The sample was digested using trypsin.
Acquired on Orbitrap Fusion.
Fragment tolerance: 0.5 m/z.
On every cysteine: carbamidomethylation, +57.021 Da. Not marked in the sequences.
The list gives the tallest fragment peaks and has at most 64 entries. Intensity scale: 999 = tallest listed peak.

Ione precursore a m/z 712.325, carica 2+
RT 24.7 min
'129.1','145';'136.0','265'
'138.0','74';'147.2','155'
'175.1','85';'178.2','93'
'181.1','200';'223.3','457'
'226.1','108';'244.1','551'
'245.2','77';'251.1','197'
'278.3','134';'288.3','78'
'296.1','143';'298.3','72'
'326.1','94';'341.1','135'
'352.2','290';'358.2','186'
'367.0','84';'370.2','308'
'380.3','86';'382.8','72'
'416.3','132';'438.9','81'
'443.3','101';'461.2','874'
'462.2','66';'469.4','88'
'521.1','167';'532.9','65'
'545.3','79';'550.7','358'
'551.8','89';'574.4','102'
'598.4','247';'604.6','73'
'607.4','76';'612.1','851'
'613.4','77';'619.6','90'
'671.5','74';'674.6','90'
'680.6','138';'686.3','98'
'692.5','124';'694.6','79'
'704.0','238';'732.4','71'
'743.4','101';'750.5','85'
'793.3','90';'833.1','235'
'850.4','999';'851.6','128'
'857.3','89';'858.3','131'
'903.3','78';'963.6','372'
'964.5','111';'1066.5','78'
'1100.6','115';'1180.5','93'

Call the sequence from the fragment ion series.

The precursor at m/z 712.325, charge 2+, has a neutral mass of 1422.635 Da.

Starting from water plus a proton (19.018), the y series reads from the C-terminus:
y1 147.2: +128.2 = K/Q
y2 244.1: +96.9 = P
y3 358.2: +114.1 = N
y 692.5: +334.3 = a gap (residues unknown)
y 793.3: +100.8 = T
y 850.4: +57.1 = G
y 963.6: +113.2 = L/I
y 1100.6: +137.0 = H
From the last y ion to the intact peptide (MH+): 323.0 = a gap consistent with C(+57.02) + Y, or H + W

In the b series, reading runs from the N-terminus and begins at a proton (1.007):
b 461.2: +460.2 = a gap (residues unknown)
b 574.4: +113.2 = L/I
b 732.4: +158.0 = a gap consistent with A + S, or G + T
b 903.3: +170.9 = a gap consistent with G + N
b 1066.5: +163.2 = Y
b 1180.5: +114.0 = N
Last b -> MH+ - H2O (whole peptide): 225.1 = a gap consistent with K/Q + P

So far the sequence reads [323.0]HLGT[170.9]YNP(K/Q), with masses in place of the unread parts. Each L may be isoleucine.

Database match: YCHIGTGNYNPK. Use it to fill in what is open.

YC[Carbamidomethyl] accounts for the 323.0 gap (calc. 323.094).
GN accounts for the 170.9 gap (calc. 171.064).
Its calculated mass is 1422.635 Da, and the precursor gives 1422.635.

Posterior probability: 99%
Peak assignments:
y8: 850.4
b3: 461.2
y2: 244.1
y9: 963.6
y10 2+: 550.7
y3: 358.2
y1: 147.2
y1-H2O: 129.1
a2: 296.1
y3-NH3: 341.1
y8 13C: 851.6
y6: 692.5
y10: 1100.6
y9 13C: 964.5
y2-H2O: 226.1
b4: 574.4
b3-H2O: 443.3
b10: 1180.5
y7: 793.3
b8: 903.3
b9: 1066.5
b5-H2O: 613.4
b6: 732.4
b3 13C: 462.2